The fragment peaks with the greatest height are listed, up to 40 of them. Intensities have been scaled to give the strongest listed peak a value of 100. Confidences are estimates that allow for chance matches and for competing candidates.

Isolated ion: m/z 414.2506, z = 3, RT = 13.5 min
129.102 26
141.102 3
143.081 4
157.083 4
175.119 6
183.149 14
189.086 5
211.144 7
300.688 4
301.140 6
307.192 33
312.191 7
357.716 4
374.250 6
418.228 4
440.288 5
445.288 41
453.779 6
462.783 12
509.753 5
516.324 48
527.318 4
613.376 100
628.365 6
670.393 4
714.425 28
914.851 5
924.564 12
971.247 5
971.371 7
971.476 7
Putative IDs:
1. TSKPITPAAAKR, 99%
Calculated mass: 1239.7299 Da; Precursor error: +0.0 ppm; Matched intensity: 81%; Backbone bonds with an ion: 8 of 11; Observed mass: 1239.730 Da
Fragment annotation:
175.119	y1
374.250	y3
445.288	y4
516.324	y5
613.376	y6
307.192	y6^2
714.425	y7
357.716	y7^2
924.564	y9
462.783	y9^2
189.086	b2
527.318	b5
628.365	b6
453.779	y9-18^2
143.081	internal-AA
183.149	internal-PI-28
211.144	internal-PI
312.191	internal-PIT
440.288	internal-KPIT

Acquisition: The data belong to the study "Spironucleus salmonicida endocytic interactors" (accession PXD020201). Biological source: Spironucleus salmonicida. Peptides were produced with trypsin as the protease. The mass spectrometer was Orbitrap Fusion Lumos.